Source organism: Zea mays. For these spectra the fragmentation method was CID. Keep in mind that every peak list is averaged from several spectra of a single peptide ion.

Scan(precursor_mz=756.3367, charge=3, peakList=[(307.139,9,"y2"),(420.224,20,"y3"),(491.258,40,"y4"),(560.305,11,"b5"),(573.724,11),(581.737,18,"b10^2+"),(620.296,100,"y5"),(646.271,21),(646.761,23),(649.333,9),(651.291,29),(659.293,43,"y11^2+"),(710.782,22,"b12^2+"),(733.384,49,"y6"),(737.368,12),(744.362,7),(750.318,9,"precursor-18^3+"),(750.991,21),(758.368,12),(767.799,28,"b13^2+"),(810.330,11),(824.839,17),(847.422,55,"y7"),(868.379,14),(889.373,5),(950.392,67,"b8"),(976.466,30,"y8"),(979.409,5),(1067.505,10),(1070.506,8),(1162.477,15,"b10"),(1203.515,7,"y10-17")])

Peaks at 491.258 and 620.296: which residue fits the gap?
The step is 129.038; glutamate (E) has residue mass 129.043 and matches it.

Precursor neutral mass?
Applying (m/z − 1.00728) × 3 yields 2265.988 Da.

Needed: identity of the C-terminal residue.
Lysine [K].

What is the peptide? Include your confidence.
KLFGNC[Carbamidomethyl]DDPDEENIEALC[Carbamidomethyl]K
Match probability: 0.99
Other candidates: nothing close

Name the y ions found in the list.
y2, y3, y4, y5, y6, y7, y8 and y11.

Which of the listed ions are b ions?
b5, b8, b10, b12 and b13.